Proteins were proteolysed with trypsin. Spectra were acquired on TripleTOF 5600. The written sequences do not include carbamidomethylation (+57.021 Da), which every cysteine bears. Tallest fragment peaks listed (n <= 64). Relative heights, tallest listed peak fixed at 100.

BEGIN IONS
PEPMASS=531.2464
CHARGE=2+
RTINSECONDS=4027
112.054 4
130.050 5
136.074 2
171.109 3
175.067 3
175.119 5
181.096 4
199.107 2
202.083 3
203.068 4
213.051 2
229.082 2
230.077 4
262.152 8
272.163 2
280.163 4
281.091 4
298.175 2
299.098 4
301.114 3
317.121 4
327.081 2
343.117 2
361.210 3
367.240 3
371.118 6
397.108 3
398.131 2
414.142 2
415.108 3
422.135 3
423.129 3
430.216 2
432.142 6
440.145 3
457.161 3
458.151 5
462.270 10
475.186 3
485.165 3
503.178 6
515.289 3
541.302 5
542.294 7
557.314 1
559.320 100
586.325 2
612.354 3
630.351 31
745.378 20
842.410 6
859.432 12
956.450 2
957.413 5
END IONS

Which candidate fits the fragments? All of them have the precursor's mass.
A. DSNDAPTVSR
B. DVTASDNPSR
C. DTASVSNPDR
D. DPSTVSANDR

A, which is DSNDAPTVSR.

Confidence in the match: 99%
Ion assignments: 175.119 = y1, 262.152 = y2, 462.270 = y4, 559.320 = y5, 280.163 = y5++, 630.351 = y6, 745.378 = y7, 859.432 = y8, 430.216 = y8++, 203.068 = b2, 432.142 = b4, 503.178 = b5, 541.302 = y5-H2O, 542.294 = y5-NH3, 612.354 = y6-H2O, 842.410 = y8-NH3, 299.098 = b3-H2O, 415.108 = b4-NH3, 485.165 = b5-H2O, 181.096 = int. PT-H2O, 199.107 = int. PT, 202.083 = int. SN, 230.077 = int. ND, 298.175 = int. PTV, 301.114 = int. NDA